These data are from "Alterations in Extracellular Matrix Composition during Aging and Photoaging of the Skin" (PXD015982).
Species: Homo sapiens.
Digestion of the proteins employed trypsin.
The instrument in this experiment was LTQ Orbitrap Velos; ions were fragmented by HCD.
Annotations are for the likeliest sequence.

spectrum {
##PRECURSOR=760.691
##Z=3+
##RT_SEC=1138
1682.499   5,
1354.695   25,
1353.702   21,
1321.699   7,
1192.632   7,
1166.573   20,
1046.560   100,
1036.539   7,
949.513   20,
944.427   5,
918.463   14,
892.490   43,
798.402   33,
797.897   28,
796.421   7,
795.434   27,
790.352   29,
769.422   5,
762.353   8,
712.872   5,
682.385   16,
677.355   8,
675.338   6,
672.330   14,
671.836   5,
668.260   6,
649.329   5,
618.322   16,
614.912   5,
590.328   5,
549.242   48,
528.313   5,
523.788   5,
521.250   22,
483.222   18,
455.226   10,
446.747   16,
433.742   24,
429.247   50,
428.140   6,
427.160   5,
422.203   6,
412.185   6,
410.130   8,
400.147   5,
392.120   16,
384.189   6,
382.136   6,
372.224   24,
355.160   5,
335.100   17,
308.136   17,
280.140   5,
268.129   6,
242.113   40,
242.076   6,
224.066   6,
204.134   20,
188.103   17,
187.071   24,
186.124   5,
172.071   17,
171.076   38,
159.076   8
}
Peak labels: 159.076 [a2], 171.076 [int(P(ox)G)], 172.071 [int(NG)], 186.124 [y2-H2O], 187.071 [b2], 204.134 [y2], 242.113 [int(P(ox)GA)], 268.129 [int(GPP(ox))], 308.136 [int(P(ox)GH)], 355.160 [int(P(ox)GAP(ox))], 372.224 [y4], 412.185 [int(P(ox)GAP(ox)G)], 422.203 [int(PGPP(ox)G)], 427.160 [b5-H2O], 428.140 [b5-NH3], 429.247 [y5], 446.747 [y10²⁺], 483.222 [int(P(ox)GAP(ox)GA)], 523.788 [y12²⁺], 528.313 [y6], 549.242 [int(P(ox)GAP(ox)GH)], 668.260 [b8-H2O], 677.355 [y15²⁺], 682.385 [y8], 712.872 [y16²⁺], 795.434 [y9], 797.897 [y18²⁺], 798.402 [y18²⁺+i], 892.490 [y10], 918.463 [y21²⁺], 949.513 [y11], 1046.560 [y12], 1166.573 [y13-NH3], 1353.702 [y15], 1354.695 [y15+i]
Sequence: GENGSP(ox)GAP(ox)GAP(ox)GHPGPP(ox)GPVGPAGK (70%)